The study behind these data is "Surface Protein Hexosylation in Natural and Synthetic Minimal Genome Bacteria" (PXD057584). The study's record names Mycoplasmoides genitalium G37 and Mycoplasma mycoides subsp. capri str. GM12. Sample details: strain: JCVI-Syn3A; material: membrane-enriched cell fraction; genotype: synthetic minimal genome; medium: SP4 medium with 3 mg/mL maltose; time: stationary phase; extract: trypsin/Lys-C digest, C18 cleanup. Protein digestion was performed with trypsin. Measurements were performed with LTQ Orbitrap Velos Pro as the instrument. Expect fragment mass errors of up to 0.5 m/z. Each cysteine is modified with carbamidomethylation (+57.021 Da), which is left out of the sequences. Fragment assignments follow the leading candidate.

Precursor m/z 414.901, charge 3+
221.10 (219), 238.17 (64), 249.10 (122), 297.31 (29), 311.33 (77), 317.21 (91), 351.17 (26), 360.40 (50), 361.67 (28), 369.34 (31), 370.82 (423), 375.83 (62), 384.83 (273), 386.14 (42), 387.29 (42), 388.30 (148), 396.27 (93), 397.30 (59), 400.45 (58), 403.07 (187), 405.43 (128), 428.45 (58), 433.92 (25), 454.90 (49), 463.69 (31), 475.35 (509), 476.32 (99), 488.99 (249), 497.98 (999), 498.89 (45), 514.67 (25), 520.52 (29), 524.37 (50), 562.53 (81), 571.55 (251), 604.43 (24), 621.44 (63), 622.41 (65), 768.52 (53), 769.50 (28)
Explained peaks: 317.21 y_3+ | 388.30 y_4+ | 475.35 y_5+ | 238.17 y_5++ | 622.41 y_6+ | 360.40 y_7++ | 433.92 y_8++ | 497.98 y_9++ | 571.55 y_10++ | 249.10 b_2+ | 524.37 b_4+ | 621.44 b_5+ | 311.33 b_5++ | 768.52 b_6+ | 384.83 b_6++ | 428.45 b_7++ | 463.69 b_8++ | 520.52 b_9++ | 488.99 y_9-H2O++ | 562.53 y_10-H2O++ | 221.10 a_2+ | 476.32 y_5+ isotope | 769.50 b_6+ isotope
ID: TFKFPFSAIGK (confident, 99%)
Modified residues: none
Formula: C62H91N13O14
Intensity explained: 73%
Backbone bonds with an ion: 9 of 10
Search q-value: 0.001
Protein: Dihydrolipoyl dehydrogenase (lpdA, A0AAE2EIN0)
Residues the ladder does not order: G10-K11